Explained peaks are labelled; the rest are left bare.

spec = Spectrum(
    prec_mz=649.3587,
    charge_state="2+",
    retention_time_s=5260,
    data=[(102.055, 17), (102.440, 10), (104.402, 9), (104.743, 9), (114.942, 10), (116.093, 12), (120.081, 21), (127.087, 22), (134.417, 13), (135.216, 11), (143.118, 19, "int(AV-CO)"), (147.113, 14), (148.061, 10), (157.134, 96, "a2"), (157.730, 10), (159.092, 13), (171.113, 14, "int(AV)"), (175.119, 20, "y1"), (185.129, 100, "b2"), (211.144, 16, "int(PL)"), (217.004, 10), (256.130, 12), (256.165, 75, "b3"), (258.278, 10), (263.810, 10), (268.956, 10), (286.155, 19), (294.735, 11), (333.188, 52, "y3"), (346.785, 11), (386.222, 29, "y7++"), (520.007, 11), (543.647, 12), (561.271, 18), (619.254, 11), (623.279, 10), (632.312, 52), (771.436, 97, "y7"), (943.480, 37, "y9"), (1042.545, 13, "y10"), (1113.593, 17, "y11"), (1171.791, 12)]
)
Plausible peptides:
- AIAVGDPLLDGTR, probability 99%
Theoretical neutral mass: 1296.7038 Da
Precursor mass error: -0.7 ppm
Intensity explained: 59%
Cleavages seen: 6 of 12
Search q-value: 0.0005

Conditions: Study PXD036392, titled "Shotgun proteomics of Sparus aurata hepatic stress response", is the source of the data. Biological source: Sparus aurata. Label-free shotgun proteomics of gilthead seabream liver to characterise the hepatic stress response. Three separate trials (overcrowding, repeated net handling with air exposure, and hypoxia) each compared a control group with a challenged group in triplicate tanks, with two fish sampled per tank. The digest was prepared with trypsin. Mass spectrometer: Q Exactive.